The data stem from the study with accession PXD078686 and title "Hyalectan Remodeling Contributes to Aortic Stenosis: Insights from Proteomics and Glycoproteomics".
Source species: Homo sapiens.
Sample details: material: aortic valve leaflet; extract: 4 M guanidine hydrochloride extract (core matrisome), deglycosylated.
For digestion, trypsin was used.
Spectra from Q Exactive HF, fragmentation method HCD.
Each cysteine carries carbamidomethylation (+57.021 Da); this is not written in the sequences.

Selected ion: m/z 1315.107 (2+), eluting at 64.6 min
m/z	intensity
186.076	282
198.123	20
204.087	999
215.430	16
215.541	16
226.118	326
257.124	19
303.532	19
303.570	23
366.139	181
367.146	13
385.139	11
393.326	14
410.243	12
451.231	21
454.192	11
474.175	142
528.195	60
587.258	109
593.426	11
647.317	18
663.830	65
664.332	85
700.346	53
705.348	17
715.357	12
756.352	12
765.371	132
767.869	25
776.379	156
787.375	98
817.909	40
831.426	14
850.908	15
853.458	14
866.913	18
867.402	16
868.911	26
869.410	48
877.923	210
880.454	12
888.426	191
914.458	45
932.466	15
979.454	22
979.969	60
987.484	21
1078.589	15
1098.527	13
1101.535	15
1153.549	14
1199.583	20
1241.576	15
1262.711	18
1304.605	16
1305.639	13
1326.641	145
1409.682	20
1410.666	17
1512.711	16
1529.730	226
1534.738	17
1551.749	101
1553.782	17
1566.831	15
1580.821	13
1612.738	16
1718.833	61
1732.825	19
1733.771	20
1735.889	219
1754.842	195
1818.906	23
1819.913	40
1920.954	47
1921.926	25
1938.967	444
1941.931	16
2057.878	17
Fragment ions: y2 +TH 257.124, y4 +GC 474.175, y5 +L 587.258, y6 +L 700.346, y7 +S 787.375, y8 +T 888.426, y9 +V 987.484, y10 +N 1101.535, y12 +PQ 1326.641, y12 2+ 663.830, y14 +PQ 1551.749, y14 2+ 776.379, b4 410.243, b12 1262.711, b15 +GCT 1580.821, y14-NH3 1534.738, y14-NH3 2+ 767.869, b8-NH3 831.426, b9-NH3 932.466, HexNAc-H2O 186.076, HexNAc 204.087, HexHexNAc 366.139, Hex2HexNAc 528.195, Y0 1735.889, Y1 1938.967, int. PQ-CO 198.123, int. PQ 226.118, int. PQPQ 451.231, y12 2+ 13C 664.332
Ranked matches:
- ALPQPQN(+892.32)VTSLLGCTH isolated at M+1 - strong
Modifications: an N-glycan of composition HexNAc2Hex3 on N7
Cleavages seen: 11 of 15
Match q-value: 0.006
From protein: Hemopexin (HPX, P02790)
Location: 447-462
Taxon: Homo sapiens
Order not shown by the fragments: A1-L2, P3-Q4, P5-Q6, G13-C14